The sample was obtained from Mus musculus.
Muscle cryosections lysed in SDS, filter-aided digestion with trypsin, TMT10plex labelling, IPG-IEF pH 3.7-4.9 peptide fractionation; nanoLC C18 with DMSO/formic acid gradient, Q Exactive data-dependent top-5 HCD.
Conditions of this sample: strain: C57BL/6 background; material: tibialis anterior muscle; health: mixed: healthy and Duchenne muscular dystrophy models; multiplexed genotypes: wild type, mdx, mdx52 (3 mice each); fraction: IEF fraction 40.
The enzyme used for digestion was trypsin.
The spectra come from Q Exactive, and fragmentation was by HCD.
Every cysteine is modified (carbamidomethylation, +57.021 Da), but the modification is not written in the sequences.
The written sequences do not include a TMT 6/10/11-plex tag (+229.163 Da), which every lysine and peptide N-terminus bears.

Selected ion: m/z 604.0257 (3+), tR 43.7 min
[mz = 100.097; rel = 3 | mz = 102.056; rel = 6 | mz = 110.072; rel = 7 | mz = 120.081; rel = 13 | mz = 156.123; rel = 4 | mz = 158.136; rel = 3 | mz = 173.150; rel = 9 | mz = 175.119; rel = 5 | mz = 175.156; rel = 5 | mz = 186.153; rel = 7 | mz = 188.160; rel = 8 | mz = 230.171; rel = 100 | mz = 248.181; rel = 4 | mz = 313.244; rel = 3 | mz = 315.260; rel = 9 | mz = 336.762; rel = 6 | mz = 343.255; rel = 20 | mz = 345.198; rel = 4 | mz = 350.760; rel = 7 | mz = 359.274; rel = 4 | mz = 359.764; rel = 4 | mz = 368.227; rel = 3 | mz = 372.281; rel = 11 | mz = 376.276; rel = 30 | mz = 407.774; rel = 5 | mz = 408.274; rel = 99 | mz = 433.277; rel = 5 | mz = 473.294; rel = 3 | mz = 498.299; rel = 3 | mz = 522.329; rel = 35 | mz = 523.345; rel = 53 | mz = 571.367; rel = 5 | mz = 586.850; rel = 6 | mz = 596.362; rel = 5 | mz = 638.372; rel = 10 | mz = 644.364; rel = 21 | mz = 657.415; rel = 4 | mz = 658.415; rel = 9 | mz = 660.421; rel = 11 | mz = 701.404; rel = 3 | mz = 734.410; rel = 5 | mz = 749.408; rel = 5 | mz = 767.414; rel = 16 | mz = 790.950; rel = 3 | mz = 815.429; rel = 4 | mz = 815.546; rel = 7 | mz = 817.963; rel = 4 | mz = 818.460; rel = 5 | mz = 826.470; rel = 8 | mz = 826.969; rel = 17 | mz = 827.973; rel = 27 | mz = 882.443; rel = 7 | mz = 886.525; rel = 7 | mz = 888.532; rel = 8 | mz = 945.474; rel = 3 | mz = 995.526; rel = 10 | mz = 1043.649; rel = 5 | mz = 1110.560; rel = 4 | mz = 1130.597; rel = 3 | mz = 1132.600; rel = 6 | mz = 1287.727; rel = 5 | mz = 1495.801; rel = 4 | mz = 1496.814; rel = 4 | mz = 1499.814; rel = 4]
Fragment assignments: 376.276 (y(1) +K), 523.345 (y(2) +F), 638.372 (y(3) +D), 767.414 (y(4) +E), 882.443 (y(5) +D), 995.526 (y(6) +I), 1110.560 (y(7) +D), 734.410 (y(8)²⁺ +K), 343.255 (b(1) +L), 350.760 (b(2)²⁺ +K), 815.546 (b(3) +D), 408.274 (b(3)²⁺), 1043.649 (b(5) +ID), 522.329 (b(5)²⁺), 586.850 (b(6)²⁺ +E), 1287.727 (b(7) +D), 644.364 (b(7)²⁺), 749.408 (y(4)-H2O), 315.260 (a(1)), 473.294 (internal KD), 701.404 (internal KDID), 102.056 (immonium E), 120.081 (immonium F), 230.171 (whole tag)
Candidate peptides:
- LKDIDEDFK (99%)
PTMs: only the fixed ones | Chemical formula: C74[13C]12H139N14[15N]3O24 | Monoisotopic mass: 1809.0493 Da | Share of listed intensity explained: 66% | Species: Mus musculus